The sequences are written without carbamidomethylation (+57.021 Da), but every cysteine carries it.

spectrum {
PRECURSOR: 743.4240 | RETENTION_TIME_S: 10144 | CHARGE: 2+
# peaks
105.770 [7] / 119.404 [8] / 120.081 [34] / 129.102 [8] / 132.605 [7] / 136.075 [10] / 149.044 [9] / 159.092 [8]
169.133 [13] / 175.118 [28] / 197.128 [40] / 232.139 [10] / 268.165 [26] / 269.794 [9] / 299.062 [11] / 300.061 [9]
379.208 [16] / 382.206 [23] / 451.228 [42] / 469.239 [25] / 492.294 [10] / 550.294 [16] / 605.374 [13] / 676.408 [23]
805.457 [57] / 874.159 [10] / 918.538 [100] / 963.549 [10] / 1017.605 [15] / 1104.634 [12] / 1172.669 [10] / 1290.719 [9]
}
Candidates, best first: {"(+26.02)-LGANSVLEALLFGR": 0.90}
Matched intensity: 80%; Bonds covered: 12 of 13; Measured neutral mass: 1484.833 Da; Order not shown by the fragments: L1-G2
Marked peaks: y8 at 918.538, y7 at 805.457, b5-H2O at 451.228, b2 at 197.128, F immonium at 120.081, y1 at 175.118, b3 at 268.165, b5 at 469.239, b4 at 382.206, y6 at 676.408, y3 at 379.208, b6-H2O at 550.294, y9 at 1017.605, a2 at 169.133, y5 at 605.374, y10 at 1104.634, y4 at 492.294, y2 at 232.139

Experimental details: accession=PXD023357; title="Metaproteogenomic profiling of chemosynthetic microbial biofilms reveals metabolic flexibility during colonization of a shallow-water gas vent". Metaproteogenomic study of filamentous chemosynthetic microbial biofilms at a shallow-water CO2/H2S gas vent, comparing a young biofilm (grown 4 days on glass slides) with an established filament community on rocks. One sample of each stage was analysed by label-free metaproteomics, with metagenomes used for protein identification. Experimental condition: organism: microbial mat metagenome (Epsilon- and Gammaproteobacteria); material: filamentous microbial biofilm; setting: shallow-water marine gas vent, about 3 m depth; extract: total protein, Laemmli buffer and urea, in-gel trypsin digest; method: label-free nanoLC-MS/MS, C18, Q Exactive HF, data-dependent acquisition. Proteolysis was carried out with trypsin.